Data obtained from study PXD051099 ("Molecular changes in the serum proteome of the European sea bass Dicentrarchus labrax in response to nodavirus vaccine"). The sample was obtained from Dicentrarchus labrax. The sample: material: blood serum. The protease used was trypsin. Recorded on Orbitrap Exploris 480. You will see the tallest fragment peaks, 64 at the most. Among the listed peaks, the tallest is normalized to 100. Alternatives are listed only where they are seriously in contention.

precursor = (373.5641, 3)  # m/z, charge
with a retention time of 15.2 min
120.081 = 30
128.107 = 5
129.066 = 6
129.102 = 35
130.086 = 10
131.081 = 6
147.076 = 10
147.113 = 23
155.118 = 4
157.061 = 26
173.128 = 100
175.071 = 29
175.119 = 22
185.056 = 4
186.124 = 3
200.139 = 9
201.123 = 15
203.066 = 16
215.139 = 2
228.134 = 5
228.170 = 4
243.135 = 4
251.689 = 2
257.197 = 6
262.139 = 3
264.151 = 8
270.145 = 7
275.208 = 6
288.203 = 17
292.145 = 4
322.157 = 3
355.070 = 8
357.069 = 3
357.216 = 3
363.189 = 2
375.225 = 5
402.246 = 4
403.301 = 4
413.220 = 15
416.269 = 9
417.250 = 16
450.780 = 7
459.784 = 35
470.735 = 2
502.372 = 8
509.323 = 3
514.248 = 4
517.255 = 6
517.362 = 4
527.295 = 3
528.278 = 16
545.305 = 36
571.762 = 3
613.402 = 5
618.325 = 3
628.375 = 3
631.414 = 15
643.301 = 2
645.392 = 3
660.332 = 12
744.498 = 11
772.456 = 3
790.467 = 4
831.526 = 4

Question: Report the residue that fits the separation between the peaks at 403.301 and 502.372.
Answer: For a gap of 99.071, the match is valine (V), with residue mass 99.068.

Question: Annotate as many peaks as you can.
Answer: 147.113 y_1 | 275.208 y_2 | 403.301 y_3 | 502.372 y_4 | 251.689 y_4++ | 631.414 y_5 | 744.498 y_6 | 831.526 y_7 | 416.269 y_7++ | 459.784 y_8++ | 509.323 y_9++ | 201.123 b_2 | 129.102 y_1-H2O | 130.086 y_1-NH3 | 257.197 y_2-H2O | 613.402 y_5-H2O | 450.780 y_8-H2O++ | 270.145 b_3-H2O | 173.128 a_2 | 357.216 internal-EVK

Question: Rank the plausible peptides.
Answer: TVSSLEVKKK - 0.99